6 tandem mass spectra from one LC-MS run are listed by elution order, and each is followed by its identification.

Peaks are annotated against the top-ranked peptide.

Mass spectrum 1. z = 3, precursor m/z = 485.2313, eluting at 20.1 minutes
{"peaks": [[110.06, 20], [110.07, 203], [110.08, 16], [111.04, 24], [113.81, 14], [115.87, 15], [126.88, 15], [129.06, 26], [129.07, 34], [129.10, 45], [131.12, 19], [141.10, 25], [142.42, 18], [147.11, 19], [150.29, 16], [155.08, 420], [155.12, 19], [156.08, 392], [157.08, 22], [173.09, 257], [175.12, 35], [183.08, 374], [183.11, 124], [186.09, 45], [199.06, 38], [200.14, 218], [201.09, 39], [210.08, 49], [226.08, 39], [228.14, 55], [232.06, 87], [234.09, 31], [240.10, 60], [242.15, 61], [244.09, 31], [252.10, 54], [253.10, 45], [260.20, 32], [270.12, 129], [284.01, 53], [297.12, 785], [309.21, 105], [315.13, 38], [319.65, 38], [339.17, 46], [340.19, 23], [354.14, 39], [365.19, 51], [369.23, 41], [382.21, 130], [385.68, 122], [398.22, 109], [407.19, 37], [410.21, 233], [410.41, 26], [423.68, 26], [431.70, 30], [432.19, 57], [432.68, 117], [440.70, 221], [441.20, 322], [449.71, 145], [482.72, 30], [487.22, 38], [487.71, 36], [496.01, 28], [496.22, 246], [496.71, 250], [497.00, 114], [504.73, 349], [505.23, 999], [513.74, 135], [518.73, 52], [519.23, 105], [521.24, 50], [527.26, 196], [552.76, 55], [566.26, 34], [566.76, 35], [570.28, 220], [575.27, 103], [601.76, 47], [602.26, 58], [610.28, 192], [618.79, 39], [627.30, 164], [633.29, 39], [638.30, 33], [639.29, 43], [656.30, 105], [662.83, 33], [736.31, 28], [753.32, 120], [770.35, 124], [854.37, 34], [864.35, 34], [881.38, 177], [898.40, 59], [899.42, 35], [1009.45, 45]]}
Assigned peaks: y1 156.08, y2 270.12, y3 398.22, y4 527.26, y5 656.30, y6 770.35, y6^2+ 385.68, y7 898.40, y7^2+ 449.71, y8^2+ 513.74, y9^2+ 570.28, y10^2+ 627.30, b2 201.09, b3 315.13, y2-NH3 253.10, y5-H2O 638.30, y5-H2O^2+ 319.65, y6-NH3 753.32, y7-NH3 881.38, y7-H2O^2+ 440.70, y7-NH3^2+ 441.20, y8-H2O^2+ 504.73, y8-NH3^2+ 505.23, y10-NH3^2+ 618.79, b2-H2O 183.08, b3-H2O 297.12, b4-H2O 410.21, a2 173.09, int. AN 186.09, int. NL-CO 200.14, int. NE-H2O 226.08, int. NL 228.14, int. LQ 242.15, int. NE 244.09, H immonium 110.07
Possible sequences:
  EANLQQNEEKNH, near certain
Modifications: none
Chemical formula: C58H92N20O24
Calculated monoisotopic mass: 1452.6593 Da
Precursor error: +8.7 ppm
Explained intensity: 63%

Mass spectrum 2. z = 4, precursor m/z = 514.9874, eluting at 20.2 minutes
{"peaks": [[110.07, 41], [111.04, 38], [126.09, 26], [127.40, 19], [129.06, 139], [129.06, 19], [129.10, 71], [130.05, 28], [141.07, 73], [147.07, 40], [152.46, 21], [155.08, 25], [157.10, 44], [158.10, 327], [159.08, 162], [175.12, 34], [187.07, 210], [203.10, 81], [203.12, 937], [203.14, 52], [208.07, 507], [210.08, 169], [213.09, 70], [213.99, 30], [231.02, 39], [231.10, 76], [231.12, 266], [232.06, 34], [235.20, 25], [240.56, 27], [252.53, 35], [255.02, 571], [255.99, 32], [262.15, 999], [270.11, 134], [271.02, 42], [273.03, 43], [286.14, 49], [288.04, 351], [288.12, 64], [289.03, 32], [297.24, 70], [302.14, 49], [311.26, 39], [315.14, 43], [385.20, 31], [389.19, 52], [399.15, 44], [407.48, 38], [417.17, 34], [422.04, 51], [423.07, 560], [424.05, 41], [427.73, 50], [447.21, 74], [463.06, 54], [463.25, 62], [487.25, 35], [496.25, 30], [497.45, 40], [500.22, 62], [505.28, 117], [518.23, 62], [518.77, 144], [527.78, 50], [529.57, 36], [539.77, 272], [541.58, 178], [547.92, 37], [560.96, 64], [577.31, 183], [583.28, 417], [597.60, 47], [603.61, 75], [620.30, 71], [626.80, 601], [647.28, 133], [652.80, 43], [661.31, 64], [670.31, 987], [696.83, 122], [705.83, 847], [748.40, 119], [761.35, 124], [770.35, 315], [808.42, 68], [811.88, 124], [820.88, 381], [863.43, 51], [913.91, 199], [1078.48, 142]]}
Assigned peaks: y1 175.12, y2 262.15, y4 505.28, y5 620.30, y6 748.40, y7 863.43, y8^2+ 496.25, y9^2+ 539.77, y10^2+ 583.28, y10^3+ 389.19, y11^2+ 626.80, y12^2+ 670.31, y12^3+ 447.21, y13^2+ 705.83, y14^2+ 770.35, y15^2+ 820.88, y17^2+ 913.91, b2 231.12, b5 518.23, b6 647.28, y8-H2O^2+ 487.25, y12-H2O^2+ 661.31, y13-H2O^2+ 696.83, y14-H2O^2+ 761.35, y15-H2O^2+ 811.88, b5-H2O 500.22, a2 203.12, int. VG-CO 129.10, int. AS-H2O 141.07, int. VG 157.10, int. AS 159.08, int. GE 187.07, int. ET-CO 203.10, int. ET-H2O 213.09, int. ET 231.10, int. GET-H2O 270.11, int. VGE 286.14, int. GET 288.12, int. TEA 302.14
Possible sequences:
  MVGETEASSSSQDKDKDSR, near certain
Modifications: none
Chemical formula: C79H133N25O37S
Calculated monoisotopic mass: 2055.9015 Da
Precursor error: +9.2 ppm
Explained intensity: 63%

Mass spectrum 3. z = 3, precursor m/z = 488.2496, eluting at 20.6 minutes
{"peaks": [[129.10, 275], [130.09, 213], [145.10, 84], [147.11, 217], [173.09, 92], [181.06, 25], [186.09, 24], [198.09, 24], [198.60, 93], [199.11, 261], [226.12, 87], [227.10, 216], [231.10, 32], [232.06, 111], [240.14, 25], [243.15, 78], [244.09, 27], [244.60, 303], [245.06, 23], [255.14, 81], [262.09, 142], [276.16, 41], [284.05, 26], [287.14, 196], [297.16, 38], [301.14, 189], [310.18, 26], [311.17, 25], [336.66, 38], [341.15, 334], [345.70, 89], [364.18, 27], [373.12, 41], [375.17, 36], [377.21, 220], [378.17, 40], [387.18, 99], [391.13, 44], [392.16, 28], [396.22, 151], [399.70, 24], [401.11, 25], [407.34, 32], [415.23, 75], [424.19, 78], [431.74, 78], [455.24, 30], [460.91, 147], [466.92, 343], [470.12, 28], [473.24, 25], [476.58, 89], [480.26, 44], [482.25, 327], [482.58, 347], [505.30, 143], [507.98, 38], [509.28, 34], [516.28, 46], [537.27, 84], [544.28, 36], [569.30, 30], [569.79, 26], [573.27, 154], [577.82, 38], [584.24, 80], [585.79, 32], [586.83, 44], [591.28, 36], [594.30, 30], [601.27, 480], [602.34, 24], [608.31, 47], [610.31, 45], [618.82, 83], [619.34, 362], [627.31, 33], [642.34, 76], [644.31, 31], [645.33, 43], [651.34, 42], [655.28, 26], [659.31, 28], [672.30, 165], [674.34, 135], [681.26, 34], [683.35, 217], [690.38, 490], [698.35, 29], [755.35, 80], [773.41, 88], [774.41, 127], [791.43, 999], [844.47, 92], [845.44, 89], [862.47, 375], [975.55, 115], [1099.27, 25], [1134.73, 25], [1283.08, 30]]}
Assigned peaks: y1 147.11, y2 276.16, y3 377.21, y4 505.30, y5 619.34, y5^2+ 310.18, y6 690.38, y6^2+ 345.70, y7 791.43, y7^2+ 396.22, y8 862.47, y8^2+ 431.74, y9 975.55, y11^2+ 618.82, y12^2+ 683.35, b2 227.10, b3 341.15, b5 601.27, b6 672.30, b11^2+ 594.30, y1-H2O 129.10, y1-NH3 130.09, y7-H2O 773.41, y7-NH3 774.41, y8-H2O 844.47, y8-NH3 845.44, y11-CH4SO^2+ 586.83, y11-NH3^2+ 610.31, y12-CH4SO^2+ 651.34, y12-H2O^2+ 674.34, b4-CH4SO 424.19, b5-CH4SO 537.27, b5-NH3 584.24, b6-CH4SO 608.31, b6-NH3 655.28, b7-H2O 755.35, b11-NH3^2+ 585.79, a2 199.11, a5 573.27, a6 644.31, precursor-CH4SO^3+ 466.92, precursor-H2O^3+ 482.25, precursor-NH3^3+ 482.58, int. AT-CO 145.10, int. AT 173.09, int. AN 186.09, int. TE 231.10, int. NK 243.15, int. EN 244.09, int. NM(+15.99) 262.09, int. ENM(+15.99)-H2O 373.12, int. NM(+15.99)L 375.17, int. ENM(+15.99) 391.13, int. TANK 415.23, int. NKTE 473.24
Possible sequences:
  PENM(+15.99)LATANKTEK, near certain
Modifications: oxidation on M4
Chemical formula: C60H103N17O23S
Calculated monoisotopic mass: 1461.7133 Da
Precursor error: +9.3 ppm
Explained intensity: 77%

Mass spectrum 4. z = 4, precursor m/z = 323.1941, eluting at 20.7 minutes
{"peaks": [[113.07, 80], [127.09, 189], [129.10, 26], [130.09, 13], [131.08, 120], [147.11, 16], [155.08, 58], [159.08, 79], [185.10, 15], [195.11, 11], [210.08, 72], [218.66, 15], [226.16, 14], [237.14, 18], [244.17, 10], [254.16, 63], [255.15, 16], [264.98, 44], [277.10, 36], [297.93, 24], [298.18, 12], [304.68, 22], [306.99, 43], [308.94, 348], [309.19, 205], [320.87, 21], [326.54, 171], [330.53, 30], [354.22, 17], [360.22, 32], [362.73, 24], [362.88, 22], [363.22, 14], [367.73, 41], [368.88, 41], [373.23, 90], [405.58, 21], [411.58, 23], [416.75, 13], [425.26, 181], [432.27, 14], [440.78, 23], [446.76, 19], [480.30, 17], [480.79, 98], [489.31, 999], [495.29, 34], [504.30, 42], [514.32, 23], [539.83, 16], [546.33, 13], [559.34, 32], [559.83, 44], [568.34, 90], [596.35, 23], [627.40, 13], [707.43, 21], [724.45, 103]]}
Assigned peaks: y1 147.11, y2 244.17, y4 514.32, y5 627.40, y6 724.45, y6^2+ 362.73, y7^2+ 440.78, y8^2+ 489.31, y8^3+ 326.54, y9^2+ 539.83, y9^3+ 360.22, y10^2+ 568.34, y11^3+ 411.58, y11^4+ 308.94, b2 155.08, y1-H2O 129.10, y1-NH3 130.09, y2-H2O 226.16, y6-NH3 707.43, y6-NH3^2+ 354.22, y7-NH3^2+ 432.27, y8-NH3^2+ 480.79, y10-H2O^2+ 559.34, y10-NH3^2+ 559.83, a2 127.09, int. GT-CO 131.08, int. GT 159.08, int. PR 254.16, y11^4+ M+1 309.19
Possible sequences:
  GPGTPRPLNRPK, near certain
Modifications: none
Chemical formula: C56H96N20O15
Calculated monoisotopic mass: 1288.7364 Da
Precursor error: +8.4 ppm
Explained intensity: 74%

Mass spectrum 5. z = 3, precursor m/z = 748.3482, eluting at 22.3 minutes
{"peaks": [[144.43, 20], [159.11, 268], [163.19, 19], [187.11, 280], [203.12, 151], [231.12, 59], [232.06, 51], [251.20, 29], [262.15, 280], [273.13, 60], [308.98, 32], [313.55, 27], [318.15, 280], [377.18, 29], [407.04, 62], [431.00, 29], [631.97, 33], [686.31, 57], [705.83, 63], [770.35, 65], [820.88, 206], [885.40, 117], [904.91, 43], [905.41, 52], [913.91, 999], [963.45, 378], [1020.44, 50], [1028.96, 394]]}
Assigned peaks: y2 262.15, y3 377.18, y13^2+ 705.83, y14^2+ 770.35, y15^2+ 820.88, y16^2+ 885.40, y17^2+ 913.91, y18^2+ 963.45, y19^2+ 1028.96, y19^3+ 686.31, b2 187.11, b3 318.15, y17-H2O^2+ 904.91, y17-NH3^2+ 905.41, y19-NH3^2+ 1020.44, a2 159.11, int. VM-CO 203.12, int. VM 231.12
Possible sequences:
  SVMVGETEASSSSQDKDKDSR, very likely
Modifications: none
Chemical formula: C87H147N27O40S
Calculated monoisotopic mass: 2242.0019 Da
Precursor error: +9.3 ppm
Explained intensity: 91%

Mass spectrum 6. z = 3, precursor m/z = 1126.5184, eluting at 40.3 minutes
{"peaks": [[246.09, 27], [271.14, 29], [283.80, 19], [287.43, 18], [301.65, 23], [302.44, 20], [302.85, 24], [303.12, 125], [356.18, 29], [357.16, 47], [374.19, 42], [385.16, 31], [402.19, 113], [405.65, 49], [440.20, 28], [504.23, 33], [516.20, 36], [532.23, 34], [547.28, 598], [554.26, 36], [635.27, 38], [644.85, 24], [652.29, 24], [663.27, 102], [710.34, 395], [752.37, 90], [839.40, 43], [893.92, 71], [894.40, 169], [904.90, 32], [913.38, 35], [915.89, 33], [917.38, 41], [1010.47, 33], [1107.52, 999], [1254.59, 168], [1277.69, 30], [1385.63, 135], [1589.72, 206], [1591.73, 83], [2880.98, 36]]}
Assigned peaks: y6 752.37, y7 839.40, y9 1010.47, y10 1107.52, y10^2+ 554.26, y11 1254.59, y12 1385.63, y16^2+ 893.92, b9^2+ 504.23, b12-H2O^2+ 652.29, int. NGV 271.14, int. MNG 303.12, int. MNGV 402.19
Possible sequences:
  YPSSEKNNSNSLNRMNGVMFPGNSPSYTER, very likely
Modifications: none
Chemical formula: C141H217N43O50S2
Calculated monoisotopic mass: 3376.5201 Da
Precursor error: +3.9 ppm
Explained intensity: 46%

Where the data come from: Organism of origin: Homo sapiens. The data were collected using HCD fragmentation.